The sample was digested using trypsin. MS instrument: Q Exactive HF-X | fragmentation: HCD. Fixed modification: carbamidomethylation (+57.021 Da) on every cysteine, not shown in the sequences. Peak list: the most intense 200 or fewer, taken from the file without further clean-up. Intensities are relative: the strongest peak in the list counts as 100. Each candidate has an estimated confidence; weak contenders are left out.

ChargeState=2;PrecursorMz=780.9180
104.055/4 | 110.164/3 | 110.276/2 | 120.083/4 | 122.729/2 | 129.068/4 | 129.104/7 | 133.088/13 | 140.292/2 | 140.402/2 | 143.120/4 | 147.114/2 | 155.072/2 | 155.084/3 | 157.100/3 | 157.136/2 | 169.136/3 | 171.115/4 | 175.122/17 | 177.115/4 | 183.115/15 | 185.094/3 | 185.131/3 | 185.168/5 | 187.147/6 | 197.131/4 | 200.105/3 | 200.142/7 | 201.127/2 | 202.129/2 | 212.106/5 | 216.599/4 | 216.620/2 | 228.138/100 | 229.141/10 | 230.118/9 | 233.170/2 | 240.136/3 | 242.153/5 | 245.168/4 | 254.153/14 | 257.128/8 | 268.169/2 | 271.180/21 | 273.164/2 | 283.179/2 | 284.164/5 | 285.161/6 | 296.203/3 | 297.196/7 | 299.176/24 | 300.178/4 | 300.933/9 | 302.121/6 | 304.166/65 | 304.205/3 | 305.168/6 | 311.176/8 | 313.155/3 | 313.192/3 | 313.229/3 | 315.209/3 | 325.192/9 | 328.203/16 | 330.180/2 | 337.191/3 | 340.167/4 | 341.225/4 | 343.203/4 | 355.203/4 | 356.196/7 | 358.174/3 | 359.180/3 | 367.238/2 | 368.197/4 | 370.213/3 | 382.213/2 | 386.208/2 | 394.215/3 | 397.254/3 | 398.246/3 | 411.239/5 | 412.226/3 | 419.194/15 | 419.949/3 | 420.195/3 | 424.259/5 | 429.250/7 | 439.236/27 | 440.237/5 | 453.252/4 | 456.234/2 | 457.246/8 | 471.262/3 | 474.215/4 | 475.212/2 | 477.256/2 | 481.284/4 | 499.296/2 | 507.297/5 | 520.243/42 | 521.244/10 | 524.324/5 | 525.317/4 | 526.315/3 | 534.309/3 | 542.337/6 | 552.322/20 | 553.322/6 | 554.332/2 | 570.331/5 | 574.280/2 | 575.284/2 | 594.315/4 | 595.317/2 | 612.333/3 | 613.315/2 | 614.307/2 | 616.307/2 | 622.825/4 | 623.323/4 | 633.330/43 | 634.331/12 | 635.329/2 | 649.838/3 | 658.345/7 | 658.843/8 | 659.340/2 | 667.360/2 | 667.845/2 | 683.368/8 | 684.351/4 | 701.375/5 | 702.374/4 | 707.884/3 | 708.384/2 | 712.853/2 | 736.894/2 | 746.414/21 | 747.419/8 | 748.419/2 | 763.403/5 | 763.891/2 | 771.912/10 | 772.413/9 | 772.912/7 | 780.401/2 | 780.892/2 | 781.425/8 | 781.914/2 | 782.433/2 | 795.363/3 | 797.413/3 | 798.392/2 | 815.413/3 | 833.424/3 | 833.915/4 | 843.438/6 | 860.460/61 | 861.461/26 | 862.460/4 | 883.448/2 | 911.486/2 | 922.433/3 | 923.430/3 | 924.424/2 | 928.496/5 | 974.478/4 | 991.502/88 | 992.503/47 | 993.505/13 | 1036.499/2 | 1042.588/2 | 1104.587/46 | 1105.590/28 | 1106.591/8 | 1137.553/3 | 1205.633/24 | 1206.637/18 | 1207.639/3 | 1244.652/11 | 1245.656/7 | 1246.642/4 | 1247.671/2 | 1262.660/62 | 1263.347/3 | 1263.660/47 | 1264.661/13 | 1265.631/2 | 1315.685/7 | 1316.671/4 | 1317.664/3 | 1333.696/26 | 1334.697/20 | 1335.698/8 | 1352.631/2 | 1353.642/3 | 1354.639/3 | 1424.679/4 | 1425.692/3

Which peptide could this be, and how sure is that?
AGVAGTLMNLLTDER
Certainty: 0.99

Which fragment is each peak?
104.055: M immonium; 129.068: b(2); 129.104: internal-GV-CO; 143.120: internal-VA-CO; 157.100: internal-GV; 171.115: internal-VA; 175.122: y(1); 200.142: a(3); 212.106: internal-AGT-H2O; 228.138: b(3); 229.141: b(3) isotope; 230.118: internal-AGT; 271.180: a(4); 285.161: internal-GVAG; 299.176: b(4); 300.178: b(4) isotope; 304.166: y(2); 305.168: y(2) isotope; 328.203: a(5); 341.225: internal-NLL; 343.203: internal-AGTL; 356.196: b(5); 359.180: internal-LMN; 419.194: y(3); 420.195: y(3) isotope; 429.250: a(6); 439.236: b(6)-H2O; 440.237: b(6)-H2O isotope; 457.246: b(6); 520.243: y(4); 521.244: y(4) isotope; 542.337: a(7); 552.322: b(7)-H2O; 553.322: b(7)-H2O isotope; 570.331: b(7); 594.315: y(10)-H2O++; 616.307: y(5)-NH3; 622.825: y(11)-H2O++; 623.323: y(11)-NH3++; 633.330: y(5); 634.331: y(5) isotope; 635.329: y(5) 2nd isotope; 658.345: y(12)-H2O++; 658.843: y(12)-NH3++; 659.340: y(12)-NH3++ isotope; 683.368: b(8)-H2O; 701.375: b(8); 702.374: b(8) isotope; 707.884: y(13)-H2O++; 708.384: y(13)-H2O++ isotope; 746.414: y(6); 747.419: y(6) isotope; 748.419: y(6) 2nd isotope; 771.912: prec-H2O++; 772.413: prec-H2O++ isotope; 772.912: prec-H2O++ 2nd isotope; 797.413: b(9)-H2O; 798.392: b(9)-NH3; 815.413: b(9); 843.438: y(7)-NH3; 860.460: y(7); 861.461: y(7) isotope; 862.460: y(7) 2nd isotope; 911.486: b(10)-NH3; 974.478: y(8)-NH3; 991.502: y(8); 992.503: y(8) isotope; 993.505: y(8) 2nd isotope; 1104.587: y(9); 1105.590: y(9) isotope; 1106.591: y(9) 2nd isotope; 1205.633: y(10); 1206.637: y(10) isotope; 1207.639: y(10) 2nd isotope; 1244.652: y(11)-H2O; 1245.656: y(11)-H2O isotope; 1262.660: y(11); 1263.660: y(11) isotope; 1264.661: y(11) 2nd isotope; 1315.685: y(12)-H2O; 1316.671: y(12)-NH3; 1317.664: y(12)-NH3 isotope; 1333.696: y(12); 1334.697: y(12) isotope; 1335.698: y(12) 2nd isotope

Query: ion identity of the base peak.
m/z 228.138 is b(3): the first 3 residues (AGV), charge 1+.